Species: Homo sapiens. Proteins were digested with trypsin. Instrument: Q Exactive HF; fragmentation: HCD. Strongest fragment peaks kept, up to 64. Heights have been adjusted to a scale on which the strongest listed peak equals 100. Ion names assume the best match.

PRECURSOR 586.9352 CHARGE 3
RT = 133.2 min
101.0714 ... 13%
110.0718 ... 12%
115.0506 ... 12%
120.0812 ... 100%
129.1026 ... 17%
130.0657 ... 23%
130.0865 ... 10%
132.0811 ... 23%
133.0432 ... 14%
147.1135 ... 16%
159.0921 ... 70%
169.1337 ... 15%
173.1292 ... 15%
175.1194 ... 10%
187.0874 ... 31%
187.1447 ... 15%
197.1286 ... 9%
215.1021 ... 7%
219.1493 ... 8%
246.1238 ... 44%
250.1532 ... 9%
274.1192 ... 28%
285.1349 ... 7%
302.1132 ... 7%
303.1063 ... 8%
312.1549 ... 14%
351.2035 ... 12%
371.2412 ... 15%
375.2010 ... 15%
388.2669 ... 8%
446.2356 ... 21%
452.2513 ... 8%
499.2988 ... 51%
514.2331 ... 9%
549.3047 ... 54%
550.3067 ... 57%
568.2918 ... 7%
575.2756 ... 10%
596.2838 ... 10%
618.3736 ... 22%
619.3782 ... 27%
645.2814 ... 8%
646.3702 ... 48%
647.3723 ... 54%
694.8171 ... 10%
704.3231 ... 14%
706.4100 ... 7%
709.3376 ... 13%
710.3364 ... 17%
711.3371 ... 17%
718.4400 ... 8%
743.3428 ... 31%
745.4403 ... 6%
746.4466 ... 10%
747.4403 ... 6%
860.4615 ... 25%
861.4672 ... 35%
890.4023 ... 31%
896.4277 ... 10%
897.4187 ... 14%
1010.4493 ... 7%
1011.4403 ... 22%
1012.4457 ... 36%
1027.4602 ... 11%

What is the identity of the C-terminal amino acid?
R, that is, arginine.

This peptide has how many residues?
A total of 14 residues.

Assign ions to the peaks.
175.1194 is y1, 446.2356 is y4, 575.2756 is y5, 704.3231 is y6, 890.4023 is y7, 1027.4602 is y8, 514.2331 is y8 2+, 645.2814 is y10 2+, 694.8171 is y11 2+, 743.3428 is y12 2+, 274.1192 is b2, 246.1238 is a2, 312.1549 is internal-PVD, 596.2838 is internal-PVDFH, 110.0718 is immonium H, 120.0812 is immonium F, 159.0921 is immonium W

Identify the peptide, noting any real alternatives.
SWPVDFHWEEPSSR (prob. 0.99)

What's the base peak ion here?
The identity of the m/z 120.0812 peak is immonium F: the immonium ion of phenylalanine.